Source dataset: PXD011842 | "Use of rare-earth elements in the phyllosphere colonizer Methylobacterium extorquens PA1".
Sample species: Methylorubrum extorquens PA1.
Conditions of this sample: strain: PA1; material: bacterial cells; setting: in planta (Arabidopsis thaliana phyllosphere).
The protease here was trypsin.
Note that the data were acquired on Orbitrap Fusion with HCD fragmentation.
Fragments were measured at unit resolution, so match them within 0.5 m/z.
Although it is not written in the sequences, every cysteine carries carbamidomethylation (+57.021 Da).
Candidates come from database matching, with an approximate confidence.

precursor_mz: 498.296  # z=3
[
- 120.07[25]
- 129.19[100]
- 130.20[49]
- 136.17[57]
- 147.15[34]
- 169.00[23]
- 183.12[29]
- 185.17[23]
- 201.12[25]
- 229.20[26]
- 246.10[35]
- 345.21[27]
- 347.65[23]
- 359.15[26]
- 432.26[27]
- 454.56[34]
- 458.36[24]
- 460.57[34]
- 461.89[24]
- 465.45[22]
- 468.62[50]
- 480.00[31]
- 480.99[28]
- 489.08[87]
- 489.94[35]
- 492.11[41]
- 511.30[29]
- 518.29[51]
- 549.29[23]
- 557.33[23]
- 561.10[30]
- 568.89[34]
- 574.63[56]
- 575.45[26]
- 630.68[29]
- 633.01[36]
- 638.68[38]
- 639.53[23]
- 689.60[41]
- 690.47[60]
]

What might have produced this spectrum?
LDKDLVDHVIVVK
Assignment confidence: confident

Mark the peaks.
{"129.19": "y1-18", "690.47": "y12^2+", "574.63": "b10^2+", "518.29": "b9^2+", "468.62": "b8^2+", "633.01": "y11^2+", "246.10": "y2", "568.89": "y10^2+", "147.15": "y1", "511.30": "y9^2+", "345.21": "y3", "229.20": "b2 or y2-17", "201.12": "a2", "458.36": "y4", "557.33": "y5", "347.65": "y6^2+"}

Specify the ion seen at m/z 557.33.
The ion at m/z 557.33 is y5, corresponding to the last 5 residues (VIVVK), charge 1+.